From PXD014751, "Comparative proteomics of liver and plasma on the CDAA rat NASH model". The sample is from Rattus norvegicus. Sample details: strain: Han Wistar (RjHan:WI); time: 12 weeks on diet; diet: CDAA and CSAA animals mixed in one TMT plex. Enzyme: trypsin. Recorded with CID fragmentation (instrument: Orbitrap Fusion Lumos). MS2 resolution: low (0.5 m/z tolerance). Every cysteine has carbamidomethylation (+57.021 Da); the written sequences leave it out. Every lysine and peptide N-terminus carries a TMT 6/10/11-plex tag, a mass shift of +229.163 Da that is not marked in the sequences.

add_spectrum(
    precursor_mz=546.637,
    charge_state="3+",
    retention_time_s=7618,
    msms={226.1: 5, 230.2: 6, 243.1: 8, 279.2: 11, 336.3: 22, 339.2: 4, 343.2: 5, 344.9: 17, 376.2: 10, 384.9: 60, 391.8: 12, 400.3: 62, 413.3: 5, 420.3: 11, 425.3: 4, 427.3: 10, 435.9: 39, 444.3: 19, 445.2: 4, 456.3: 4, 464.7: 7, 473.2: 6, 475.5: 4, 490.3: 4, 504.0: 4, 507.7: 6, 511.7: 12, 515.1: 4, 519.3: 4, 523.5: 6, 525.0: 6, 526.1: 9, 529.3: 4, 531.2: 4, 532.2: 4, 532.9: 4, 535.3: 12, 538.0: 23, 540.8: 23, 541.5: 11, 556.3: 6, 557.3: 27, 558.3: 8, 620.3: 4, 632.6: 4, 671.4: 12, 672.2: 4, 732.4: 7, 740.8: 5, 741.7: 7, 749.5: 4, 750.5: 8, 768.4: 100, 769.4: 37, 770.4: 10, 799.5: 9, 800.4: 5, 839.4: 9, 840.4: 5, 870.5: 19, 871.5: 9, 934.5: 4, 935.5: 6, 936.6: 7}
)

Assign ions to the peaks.
425.3 y3 +LHR, 556.3 y4 +M, 768.4 y6 +PD, 384.9 y6²⁺, 839.4 y7 +A, 420.3 y7²⁺, 541.5 y9²⁺ +NQ, 444.3 b2 +TL, 557.3 b3 +L, 671.4 b4 +N, 799.5 b5 +Q, 400.3 b5²⁺, 870.5 b6 +A, 435.9 b6²⁺, 732.4 b11²⁺, 529.3 a3, 336.3 y5²⁺ or b4²⁺, 540.8 prec-H2O³⁺, 445.2 b2 iso1, 558.3 b3 iso1, 769.4 y6 iso1, 800.4 b5 iso1, 840.4 y7 iso1, 871.5 b6 iso1

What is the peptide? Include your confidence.
TLLNQAPDMLHR
P(correct): 0.99
Not ruled out: none found

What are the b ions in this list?
b2, b3, b4, b5, b6 and b11.